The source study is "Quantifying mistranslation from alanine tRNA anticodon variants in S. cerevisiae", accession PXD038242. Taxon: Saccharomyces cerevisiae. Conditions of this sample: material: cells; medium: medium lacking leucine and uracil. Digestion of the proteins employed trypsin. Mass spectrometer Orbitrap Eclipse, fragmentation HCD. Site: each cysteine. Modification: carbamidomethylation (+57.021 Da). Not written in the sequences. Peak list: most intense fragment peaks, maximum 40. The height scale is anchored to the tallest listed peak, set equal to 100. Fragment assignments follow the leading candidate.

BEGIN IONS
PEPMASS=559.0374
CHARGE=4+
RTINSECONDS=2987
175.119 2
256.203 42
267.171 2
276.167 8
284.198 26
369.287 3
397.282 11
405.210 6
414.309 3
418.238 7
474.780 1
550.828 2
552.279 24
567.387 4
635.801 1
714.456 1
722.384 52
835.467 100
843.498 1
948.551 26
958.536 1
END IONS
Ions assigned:
m/z 175.12: y1
m/z 276.17: y2
m/z 635.80: y10++
Top hit: LHIDAVNTVWSHANK[Acetyl]DNTR
Confidence: tentative, 60%
Lower-ranked matches: something unlisted [tentative, 40%]